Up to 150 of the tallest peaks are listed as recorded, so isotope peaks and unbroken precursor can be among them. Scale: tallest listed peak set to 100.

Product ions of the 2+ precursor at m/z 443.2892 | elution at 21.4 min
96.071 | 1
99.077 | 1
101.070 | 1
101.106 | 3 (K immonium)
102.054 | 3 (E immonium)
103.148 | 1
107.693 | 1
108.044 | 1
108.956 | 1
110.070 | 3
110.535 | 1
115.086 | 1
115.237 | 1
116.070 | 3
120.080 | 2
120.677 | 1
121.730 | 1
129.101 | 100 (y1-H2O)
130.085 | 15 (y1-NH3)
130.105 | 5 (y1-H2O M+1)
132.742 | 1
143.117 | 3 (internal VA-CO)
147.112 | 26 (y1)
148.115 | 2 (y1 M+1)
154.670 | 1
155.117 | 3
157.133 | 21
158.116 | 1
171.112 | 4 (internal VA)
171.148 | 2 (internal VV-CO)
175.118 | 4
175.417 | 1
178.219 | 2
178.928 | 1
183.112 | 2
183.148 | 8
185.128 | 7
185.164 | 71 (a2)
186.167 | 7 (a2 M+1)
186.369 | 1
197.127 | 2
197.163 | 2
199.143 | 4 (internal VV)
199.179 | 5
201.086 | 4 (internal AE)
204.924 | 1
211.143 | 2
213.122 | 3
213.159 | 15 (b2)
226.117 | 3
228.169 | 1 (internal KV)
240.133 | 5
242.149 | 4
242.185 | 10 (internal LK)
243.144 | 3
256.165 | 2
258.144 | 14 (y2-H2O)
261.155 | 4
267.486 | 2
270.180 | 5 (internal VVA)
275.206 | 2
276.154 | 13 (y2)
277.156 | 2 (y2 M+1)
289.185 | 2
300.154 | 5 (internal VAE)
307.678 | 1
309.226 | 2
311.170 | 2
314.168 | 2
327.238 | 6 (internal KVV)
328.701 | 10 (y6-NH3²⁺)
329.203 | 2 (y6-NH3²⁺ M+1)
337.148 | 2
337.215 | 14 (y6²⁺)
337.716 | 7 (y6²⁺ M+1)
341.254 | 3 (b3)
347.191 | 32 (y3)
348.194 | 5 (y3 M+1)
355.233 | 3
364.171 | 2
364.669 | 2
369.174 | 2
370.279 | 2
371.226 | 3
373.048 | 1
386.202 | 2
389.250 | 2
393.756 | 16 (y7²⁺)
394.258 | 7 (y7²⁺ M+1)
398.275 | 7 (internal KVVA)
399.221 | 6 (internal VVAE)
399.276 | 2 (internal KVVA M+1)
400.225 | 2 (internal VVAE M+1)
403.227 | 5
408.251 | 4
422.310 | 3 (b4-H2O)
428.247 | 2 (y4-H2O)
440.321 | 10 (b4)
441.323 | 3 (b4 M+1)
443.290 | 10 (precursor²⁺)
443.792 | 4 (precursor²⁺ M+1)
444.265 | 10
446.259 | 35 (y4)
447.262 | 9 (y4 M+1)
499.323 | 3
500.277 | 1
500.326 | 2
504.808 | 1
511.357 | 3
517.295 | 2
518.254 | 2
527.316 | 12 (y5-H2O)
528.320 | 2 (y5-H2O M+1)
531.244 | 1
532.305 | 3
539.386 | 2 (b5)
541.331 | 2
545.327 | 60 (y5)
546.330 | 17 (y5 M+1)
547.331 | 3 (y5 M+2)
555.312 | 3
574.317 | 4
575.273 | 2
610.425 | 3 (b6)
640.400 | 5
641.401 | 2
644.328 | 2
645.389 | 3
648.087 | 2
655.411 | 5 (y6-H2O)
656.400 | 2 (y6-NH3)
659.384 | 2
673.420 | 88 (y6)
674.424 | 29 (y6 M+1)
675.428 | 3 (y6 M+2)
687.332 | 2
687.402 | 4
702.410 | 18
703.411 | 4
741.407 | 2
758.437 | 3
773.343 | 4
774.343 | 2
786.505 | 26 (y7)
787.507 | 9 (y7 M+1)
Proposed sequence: VLKVVAEK
Estimated probability: 0.99
Calculated mass: 884.5695 Da
Precursor mass error: -6.4 ppm
Bond coverage: 7 of 7
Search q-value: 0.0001
Species: Flavobacterium johnsoniae

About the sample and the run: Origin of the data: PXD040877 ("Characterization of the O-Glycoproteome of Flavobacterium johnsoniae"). Sampled organism(s): Flavobacterium johnsoniae UW101. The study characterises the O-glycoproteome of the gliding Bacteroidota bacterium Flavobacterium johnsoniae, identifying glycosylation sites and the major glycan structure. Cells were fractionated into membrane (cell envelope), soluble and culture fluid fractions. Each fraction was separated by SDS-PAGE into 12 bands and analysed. Recorded for this sample: strain: UW101; material: soluble fraction; extract: SDS-PAGE gel bands, trypsin digest. The proteins underwent trypsin digestion. Analysis was carried out on Orbitrap Fusion Lumos.